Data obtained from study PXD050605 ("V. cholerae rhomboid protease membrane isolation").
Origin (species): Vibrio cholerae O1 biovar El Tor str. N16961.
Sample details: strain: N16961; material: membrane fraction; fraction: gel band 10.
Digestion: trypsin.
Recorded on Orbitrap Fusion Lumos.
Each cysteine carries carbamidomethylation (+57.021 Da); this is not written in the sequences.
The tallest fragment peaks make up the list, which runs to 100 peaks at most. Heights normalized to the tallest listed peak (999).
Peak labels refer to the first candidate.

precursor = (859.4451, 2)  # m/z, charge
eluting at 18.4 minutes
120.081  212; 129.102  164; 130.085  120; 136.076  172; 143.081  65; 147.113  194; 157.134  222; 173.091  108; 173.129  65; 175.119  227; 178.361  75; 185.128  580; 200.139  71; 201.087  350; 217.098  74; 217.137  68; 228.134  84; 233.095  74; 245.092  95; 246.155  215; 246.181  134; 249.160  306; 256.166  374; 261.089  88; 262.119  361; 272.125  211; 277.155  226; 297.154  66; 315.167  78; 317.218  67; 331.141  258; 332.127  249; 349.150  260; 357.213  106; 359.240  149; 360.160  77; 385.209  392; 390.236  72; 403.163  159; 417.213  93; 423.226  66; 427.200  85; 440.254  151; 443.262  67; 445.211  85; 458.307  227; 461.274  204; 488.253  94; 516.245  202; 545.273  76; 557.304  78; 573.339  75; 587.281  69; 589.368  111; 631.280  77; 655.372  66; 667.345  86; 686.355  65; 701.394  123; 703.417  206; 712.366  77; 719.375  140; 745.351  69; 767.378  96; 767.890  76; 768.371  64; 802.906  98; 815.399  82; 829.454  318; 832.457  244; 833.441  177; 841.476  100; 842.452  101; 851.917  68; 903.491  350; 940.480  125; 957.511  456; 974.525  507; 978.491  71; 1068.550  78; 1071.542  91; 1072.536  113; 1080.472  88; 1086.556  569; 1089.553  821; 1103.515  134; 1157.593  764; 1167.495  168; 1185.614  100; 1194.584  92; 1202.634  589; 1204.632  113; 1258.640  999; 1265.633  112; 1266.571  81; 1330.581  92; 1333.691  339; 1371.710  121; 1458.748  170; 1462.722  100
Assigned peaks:
- y1, 147.113
- y2, 246.181
- y3, 317.218
- y5, 461.274
- y6, 589.368
- y7, 703.417
- y8, 832.457
- y9, 903.491
- y10, 974.525
- y11, 1089.553
- y11²⁺, 545.273
- y12, 1202.634
- y13, 1333.691
- y13²⁺, 667.345
- y14, 1462.722
- y15²⁺, 767.378
- y16²⁺, 802.906
- b2, 185.128
- b3, 256.166
- b4, 385.209
- b5, 516.245
- b8, 815.399
- y1-H2O, 129.102
- y1-NH3, 130.085
- y5-H2O, 443.262
- y10-NH3, 957.511
- y11-H2O, 1071.542
- y11-NH3, 1072.536
- y12-NH3, 1185.614
- a2, 157.134
- a4, 357.213
- a5, 488.253
- internal AAE, 272.125
- internal GSAV, 315.167
- internal AEM, 332.127
- internal MLD, 360.160
- internal AAEM, 403.163
- internal AEML, 445.211
First choice: LAAEMLDAAENKGSAVK
Assignment confidence: confident
PTMs: none | Elemental formula: C72H124N20O26S | Precursor error: +2.3 ppm | Backbone bonds with an ion: 15 of 16 | Measured neutral mass: 1716.876 Da
Likely interfering peptide: FNSLTAEQQQDVIAR (2+, m/z 860.44): y1 175.119, y2 246.155, b2 262.119, b3 349.150, y3 359.240, y4 458.307, y5 573.339, y6 701.394, y7 829.454, y9 1086.556, y10 1157.593, y11 1258.640, y13 1458.748